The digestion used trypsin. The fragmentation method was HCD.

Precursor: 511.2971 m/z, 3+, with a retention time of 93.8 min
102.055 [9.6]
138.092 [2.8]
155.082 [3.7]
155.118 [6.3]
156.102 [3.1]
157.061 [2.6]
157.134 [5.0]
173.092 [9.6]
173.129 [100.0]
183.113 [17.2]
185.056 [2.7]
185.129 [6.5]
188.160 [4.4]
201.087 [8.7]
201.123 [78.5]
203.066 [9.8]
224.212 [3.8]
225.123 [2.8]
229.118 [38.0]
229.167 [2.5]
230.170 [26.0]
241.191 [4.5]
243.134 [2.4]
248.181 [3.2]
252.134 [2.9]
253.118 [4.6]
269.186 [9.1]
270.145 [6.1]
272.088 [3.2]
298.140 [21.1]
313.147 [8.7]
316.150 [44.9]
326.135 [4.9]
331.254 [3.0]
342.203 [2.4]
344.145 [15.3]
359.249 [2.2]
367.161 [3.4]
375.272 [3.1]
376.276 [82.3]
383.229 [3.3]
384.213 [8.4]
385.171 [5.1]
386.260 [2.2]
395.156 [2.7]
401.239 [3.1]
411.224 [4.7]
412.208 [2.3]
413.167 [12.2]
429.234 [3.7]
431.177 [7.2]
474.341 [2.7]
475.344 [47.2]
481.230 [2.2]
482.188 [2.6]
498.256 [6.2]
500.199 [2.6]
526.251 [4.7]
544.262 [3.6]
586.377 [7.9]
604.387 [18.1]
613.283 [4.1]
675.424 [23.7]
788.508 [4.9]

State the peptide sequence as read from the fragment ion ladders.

The neutral mass is 1530.869 Da for the 3+ precursor at m/z 511.2971.

y ions, from the C-terminus, starting at water plus a proton (19.018):
y1 376.276: +357.258 = K(+229.16)
y2 475.344: +99.068 = V
y3 604.387: +129.043 = E
y4 675.424: +71.037 = A
y5 788.508: +113.084 = L/I
Gap between the last y ion and the whole peptide (MH+): 743.37 = residues not identified by this step

b ladder, read from the N-terminal end, beginning with a proton (1.007):
b2 201.123: +200.116 = a gap that could be L/I + S, or T + V
b3 316.150: +115.027 = D
b4 429.234: +113.084 = L/I
b5 544.262: +115.028 = D

Joining the ladders at b 544.262 and y 788.508: 200.11 = a gap that could be L/I + S, or T + V

What the steps support is <200.116>DLD<200.11>LAEVK[TMT6plex]; they leave the rest open. Mass does not tell L from I, so L stands for either.

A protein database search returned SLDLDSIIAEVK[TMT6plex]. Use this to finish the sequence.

200.116 = SL (calculated 200.116)
200.11 = SI (calculated 200.116)
The peptide's calculated mass is 1530.871 Da.

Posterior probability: 99%
Marked peaks:
102.055 → E immonium
157.134 → internal-IA-CO
173.092 → internal-AE-CO
173.129 → a2
183.113 → b2-H2O
185.056 → internal-DS-H2O
185.129 → internal-IA
201.087 → internal-AE
201.123 → b2
203.066 → internal-DS
229.118 → internal-LD
230.170 → tag ion
298.140 → b3-H2O
316.150 → b3
342.203 → internal-LDL
344.145 → internal-DLD
359.249 → y1-NH3
376.276 → y1
401.239 → a4
411.224 → b4-H2O
429.234 → b4
431.177 → internal-DLDS
475.344 → y2
526.251 → b5-H2O
544.262 → b5
586.377 → y3-H2O
604.387 → y3
613.283 → b6-H2O
675.424 → y4
788.508 → y5